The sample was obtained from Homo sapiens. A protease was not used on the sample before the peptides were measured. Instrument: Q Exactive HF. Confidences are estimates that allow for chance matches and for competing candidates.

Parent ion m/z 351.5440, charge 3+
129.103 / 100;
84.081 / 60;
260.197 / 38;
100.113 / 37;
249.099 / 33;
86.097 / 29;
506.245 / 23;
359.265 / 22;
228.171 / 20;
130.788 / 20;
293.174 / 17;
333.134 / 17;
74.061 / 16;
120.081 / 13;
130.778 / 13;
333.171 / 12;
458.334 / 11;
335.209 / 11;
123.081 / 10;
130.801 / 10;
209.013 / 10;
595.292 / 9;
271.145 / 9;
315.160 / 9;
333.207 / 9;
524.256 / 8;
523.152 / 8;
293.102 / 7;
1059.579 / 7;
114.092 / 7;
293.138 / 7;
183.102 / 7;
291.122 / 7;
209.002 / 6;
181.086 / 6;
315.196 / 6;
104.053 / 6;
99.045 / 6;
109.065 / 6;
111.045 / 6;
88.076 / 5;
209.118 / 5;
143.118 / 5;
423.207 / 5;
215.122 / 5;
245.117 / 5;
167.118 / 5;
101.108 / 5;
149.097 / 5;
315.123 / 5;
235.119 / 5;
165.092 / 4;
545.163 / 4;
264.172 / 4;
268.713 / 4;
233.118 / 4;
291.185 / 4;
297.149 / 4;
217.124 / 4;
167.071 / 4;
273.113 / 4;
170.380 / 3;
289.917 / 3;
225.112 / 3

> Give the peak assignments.
y2 at 260.197, y3 at 359.265, y4 at 458.334, b3 at 423.207, b4 at 524.256, b5 at 595.292, y1-18 at 114.092, b4-18 at 506.245, a1 at 101.108, a2 at 264.172, imm T at 74.061, imm K-17 at 84.081, imm L/I at 86.097, imm M at 104.053

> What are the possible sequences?
KYMTAVVKL
Estimated confidence: almost certain

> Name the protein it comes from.
Cytochrome b-245 light chain (CYBA, P13498), residues 71 to 79.

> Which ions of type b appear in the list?
b3, b4 and b5.

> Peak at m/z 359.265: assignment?
m/z 359.265 is labelled y3, which refers to the last 3 residues (VKL), charge 1+.